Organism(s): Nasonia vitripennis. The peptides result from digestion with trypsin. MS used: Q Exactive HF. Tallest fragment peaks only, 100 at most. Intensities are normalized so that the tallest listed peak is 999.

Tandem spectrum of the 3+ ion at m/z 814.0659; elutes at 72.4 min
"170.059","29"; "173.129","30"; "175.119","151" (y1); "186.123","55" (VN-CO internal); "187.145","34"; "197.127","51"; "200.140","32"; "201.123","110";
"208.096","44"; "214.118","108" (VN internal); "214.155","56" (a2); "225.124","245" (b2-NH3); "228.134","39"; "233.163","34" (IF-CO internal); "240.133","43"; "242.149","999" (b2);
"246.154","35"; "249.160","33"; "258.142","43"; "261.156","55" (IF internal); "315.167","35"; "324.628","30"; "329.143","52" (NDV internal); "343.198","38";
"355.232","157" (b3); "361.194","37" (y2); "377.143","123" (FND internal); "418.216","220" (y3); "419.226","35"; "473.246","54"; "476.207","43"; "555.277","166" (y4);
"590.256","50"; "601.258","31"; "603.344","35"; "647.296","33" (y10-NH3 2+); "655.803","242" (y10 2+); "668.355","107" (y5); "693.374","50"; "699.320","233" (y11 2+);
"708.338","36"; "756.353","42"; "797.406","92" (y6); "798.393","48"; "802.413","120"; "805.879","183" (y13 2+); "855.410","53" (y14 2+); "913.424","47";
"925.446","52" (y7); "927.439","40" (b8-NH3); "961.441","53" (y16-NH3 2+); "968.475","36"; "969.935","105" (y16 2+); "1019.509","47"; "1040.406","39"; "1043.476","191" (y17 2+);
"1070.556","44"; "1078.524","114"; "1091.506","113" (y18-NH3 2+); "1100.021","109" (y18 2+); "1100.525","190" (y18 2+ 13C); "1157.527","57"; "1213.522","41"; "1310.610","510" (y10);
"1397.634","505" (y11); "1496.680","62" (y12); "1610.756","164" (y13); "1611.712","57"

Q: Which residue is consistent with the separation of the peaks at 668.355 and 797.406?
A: Here the gap is 129.051, a match for glutamate (E) with its residue mass of 129.043.

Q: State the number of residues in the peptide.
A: 20 residues long.

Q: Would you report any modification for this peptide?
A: Yes, specifically carbamidomethylation on C12.

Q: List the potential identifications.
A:
#1 LQIFNDVNVSPC(cam)QQELHGWR 99%